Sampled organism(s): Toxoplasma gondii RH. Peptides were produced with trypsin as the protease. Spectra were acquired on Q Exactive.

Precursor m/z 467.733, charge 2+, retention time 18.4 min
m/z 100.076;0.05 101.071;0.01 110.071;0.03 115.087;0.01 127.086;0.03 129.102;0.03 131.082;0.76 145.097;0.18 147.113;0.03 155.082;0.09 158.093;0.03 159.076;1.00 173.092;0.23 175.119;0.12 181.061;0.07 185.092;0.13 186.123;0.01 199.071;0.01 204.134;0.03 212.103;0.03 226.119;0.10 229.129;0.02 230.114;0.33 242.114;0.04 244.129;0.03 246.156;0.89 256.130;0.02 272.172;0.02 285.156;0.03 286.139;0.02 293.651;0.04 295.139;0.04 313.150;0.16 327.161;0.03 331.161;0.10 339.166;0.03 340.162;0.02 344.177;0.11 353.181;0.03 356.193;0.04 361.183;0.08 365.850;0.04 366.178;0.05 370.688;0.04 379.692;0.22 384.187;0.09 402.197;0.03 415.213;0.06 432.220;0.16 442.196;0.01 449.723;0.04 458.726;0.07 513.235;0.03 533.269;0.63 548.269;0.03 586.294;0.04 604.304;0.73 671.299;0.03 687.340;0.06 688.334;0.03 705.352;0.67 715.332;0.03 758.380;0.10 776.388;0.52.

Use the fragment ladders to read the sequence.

Precursor (2+) at m/z 467.733: neutral mass 933.451 Da.

y ladder from the C-terminus, baseline water + proton = 19.018:
y1 175.119: +156.101 = R
y2 246.156: +71.037 = A
y3 361.183: +115.027 = D
y4 432.220: +71.037 = A
y5 533.269: +101.049 = T
y6 604.304: +71.035 = A
y7 705.352: +101.048 = T
y8 776.388: +71.036 = A
Difference between MH+ and the last y ion: 158.07 = possibly A + S, or G + T

Start at 1.007 (a proton) and follow the b series from the N-terminus:
b2 159.076: +158.069 = possibly A + S, or G + T
b3 230.114: +71.038 = A
b4 331.161: +101.047 = T
b5 402.197: +71.036 = A

What the steps support is (158.069 Da)ATATADAR; they leave the rest open.

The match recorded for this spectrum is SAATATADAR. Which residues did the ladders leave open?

158.069 Da is SA, whose residues add up to 158.069.
Its calculated mass is 933.452 Da, and the precursor gives 933.451.

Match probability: 99%
Marked peaks:
  131.08 a2
  145.10 internal AT-CO
  155.08 internal AT-H2O
  158.09 y1-NH3
  159.08 b2
  173.09 internal AT
  175.12 y1
  212.10 b3-H2O
  226.12 internal AAT-H2O
  229.13 y2-NH3
  230.11 b3
  244.13 internal AAT
  246.16 y2
  293.65 y6-H2O++
  313.15 b4-H2O
  331.16 b4
  344.18 y7-H2O++
  353.18 y7++
  361.18 y3
  379.69 y8-H2O++
  384.19 b5-H2O
  402.20 b5
  415.21 y9-H2O++
  432.22 y4
  458.73 prec-H2O++
  533.27 y5
  586.29 y6-H2O
  604.30 y6
  671.30 b8-H2O
  687.34 y7-H2O
  705.35 y7
  758.38 y8-H2O
  776.39 y8